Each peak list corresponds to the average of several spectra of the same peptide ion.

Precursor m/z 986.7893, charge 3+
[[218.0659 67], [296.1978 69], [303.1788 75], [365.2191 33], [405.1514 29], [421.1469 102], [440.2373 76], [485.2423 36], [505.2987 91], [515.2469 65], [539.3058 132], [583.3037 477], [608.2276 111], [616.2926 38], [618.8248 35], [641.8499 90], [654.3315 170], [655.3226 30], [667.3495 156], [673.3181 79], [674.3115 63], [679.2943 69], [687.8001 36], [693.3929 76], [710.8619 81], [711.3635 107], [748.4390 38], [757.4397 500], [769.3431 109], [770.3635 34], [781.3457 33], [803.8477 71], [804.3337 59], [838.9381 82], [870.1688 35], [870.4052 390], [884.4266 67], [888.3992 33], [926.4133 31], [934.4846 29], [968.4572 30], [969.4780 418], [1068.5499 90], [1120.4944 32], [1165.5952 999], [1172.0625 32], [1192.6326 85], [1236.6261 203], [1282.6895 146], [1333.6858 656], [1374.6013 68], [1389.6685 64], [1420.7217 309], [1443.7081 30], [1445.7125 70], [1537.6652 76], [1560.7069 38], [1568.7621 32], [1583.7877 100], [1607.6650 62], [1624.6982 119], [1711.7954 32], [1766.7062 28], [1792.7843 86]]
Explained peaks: 303.18 (y2) | 440.24 (y3) | 539.31 (y4) | 654.33 (y5) | 870.41 (y7) | 969.48 (y8) | 485.24 (y8++) | 1068.55 (y9) | 1165.60 (y10) | 583.30 (y10++) | 1236.63 (y11) | 618.82 (y11++) | 1333.69 (y12) | 667.35 (y12++) | 1420.72 (y13) | 710.86 (y13++) | 1583.79 (y14) | 515.25 (b5) | 616.29 (b6) | 673.32 (b7) | 770.36 (b8) | 679.29 (b15-H2O++) | 1607.67 (b17-H2O) | 804.33 (b17-H2O++) | 296.20 (internal-PVV) | 365.22 (internal-PAPV) | 674.31 (b7 13C) | 711.36 (y13++ 13C)
Leading candidate: VGDKDTGPN[Deamidated]TGGM[Oxidation]GAYSPAPVVTDDVHQR (almost certain, 99%)
Molecular formula: C123H192N36O47S
Theoretical neutral mass: 2957.3461 Da
Share of listed intensity explained: 66%
Cleavages seen: 16 of 28

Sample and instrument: The sample analysed here came from Escherichia coli. Peptide fragmentation: HCD.